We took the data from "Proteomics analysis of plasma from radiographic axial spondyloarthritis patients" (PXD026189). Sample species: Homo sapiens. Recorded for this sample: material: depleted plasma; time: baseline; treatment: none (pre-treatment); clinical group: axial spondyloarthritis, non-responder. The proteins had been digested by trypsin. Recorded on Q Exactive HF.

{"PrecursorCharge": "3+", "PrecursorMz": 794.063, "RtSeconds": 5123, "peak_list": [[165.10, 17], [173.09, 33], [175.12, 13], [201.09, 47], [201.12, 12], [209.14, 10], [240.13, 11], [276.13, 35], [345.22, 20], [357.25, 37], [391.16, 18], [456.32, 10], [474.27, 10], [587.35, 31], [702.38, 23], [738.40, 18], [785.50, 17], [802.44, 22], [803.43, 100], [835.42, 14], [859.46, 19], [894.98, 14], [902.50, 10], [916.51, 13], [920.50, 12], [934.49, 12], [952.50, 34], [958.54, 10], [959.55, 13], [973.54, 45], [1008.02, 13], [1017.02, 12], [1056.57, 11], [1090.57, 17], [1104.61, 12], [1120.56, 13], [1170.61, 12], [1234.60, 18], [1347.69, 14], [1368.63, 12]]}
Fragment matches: y1+ +R = 175.12; y3+ +GL = 345.22; y4+ +Q(deam) = 474.27; y5+ +L = 587.35; y6+ +D = 702.38; y7+ +T = 803.43; y8+ +I = 916.51; y9+ +G = 973.54; y10+ +M(ox) = 1120.56; y11+ +N = 1234.60; y12+ +L = 1347.69; y13++ +K = 738.40; y15++ +LE = 859.46; y16++ +A = 894.98; y17++ +D = 952.50; y18++ +Q(deam) = 1017.02; b2+ +AE = 201.09; y10-CH4SO+ = 1056.57; y11-CH4SO+ = 1170.61; y17-CH4SO++ = 920.50; y18-H2O++ = 1008.02; a2+ = 173.09
First choice: AEFQ(deam)DALEKLNM(ox)GITDLQ(deam)GLR, 0.85; alternatively AEFQDALEKLNM(ox)GITDLQ(deam)GLR as its M+1 isotope, 0.10
Elemental formula: C102H166N26O37S; Calculated monoisotopic mass: 2379.1628 Da; Intensity explained: 64%; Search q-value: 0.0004; Stretches of unproven order: A1-E2, L7-E8, G19-L20